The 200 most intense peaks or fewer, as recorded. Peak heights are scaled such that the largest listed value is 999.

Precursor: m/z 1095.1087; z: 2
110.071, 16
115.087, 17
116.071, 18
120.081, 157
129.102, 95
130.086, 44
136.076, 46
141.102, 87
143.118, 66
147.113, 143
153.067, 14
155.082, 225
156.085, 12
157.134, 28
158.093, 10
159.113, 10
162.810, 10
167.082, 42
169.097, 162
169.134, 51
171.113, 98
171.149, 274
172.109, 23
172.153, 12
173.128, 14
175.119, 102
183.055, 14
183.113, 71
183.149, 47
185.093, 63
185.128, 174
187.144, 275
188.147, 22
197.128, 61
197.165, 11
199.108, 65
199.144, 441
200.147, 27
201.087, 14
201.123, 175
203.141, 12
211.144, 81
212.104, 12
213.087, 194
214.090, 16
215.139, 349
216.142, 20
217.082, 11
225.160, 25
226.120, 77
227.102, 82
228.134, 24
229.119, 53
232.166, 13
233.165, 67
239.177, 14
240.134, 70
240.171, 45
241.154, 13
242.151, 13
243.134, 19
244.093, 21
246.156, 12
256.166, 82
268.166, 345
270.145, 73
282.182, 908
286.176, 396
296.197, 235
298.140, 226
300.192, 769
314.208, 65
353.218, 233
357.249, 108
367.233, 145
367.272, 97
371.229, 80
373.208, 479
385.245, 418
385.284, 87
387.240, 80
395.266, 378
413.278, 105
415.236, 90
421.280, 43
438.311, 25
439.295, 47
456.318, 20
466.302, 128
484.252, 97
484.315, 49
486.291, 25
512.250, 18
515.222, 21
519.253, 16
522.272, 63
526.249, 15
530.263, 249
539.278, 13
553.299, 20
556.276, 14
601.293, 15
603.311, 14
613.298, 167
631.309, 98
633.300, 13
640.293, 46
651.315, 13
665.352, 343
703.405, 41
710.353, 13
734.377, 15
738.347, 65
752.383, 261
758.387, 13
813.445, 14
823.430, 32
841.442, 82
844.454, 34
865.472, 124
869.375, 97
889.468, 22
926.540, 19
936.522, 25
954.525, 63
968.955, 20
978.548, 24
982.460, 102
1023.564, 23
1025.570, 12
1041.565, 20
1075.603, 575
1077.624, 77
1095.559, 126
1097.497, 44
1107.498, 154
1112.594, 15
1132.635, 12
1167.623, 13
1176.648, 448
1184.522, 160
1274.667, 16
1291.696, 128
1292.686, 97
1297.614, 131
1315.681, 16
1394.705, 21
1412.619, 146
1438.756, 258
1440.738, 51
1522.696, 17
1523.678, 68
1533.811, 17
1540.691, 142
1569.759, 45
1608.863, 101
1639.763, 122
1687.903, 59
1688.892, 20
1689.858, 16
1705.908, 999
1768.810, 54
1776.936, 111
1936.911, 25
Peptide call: unidentified
Measured neutral mass: 2188.203 Da

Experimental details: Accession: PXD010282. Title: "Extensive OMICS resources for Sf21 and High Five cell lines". Organisms in this study: Spodoptera frugiperda and Trichoplusia ni. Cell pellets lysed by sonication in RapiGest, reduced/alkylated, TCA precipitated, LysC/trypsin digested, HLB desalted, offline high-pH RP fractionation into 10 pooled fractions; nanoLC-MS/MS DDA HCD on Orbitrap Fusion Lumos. Recorded for this sample: strain: Sf21; material: cells; extract: tryptic peptides, high pH reversed-phase prefractionated; method: MaxQuant Andromeda peak list, HCD FTMS. Enzyme used for proteolysis: trypsin. Fragment peaks have been charge-reduced to 1+ wherever their charge could be determined.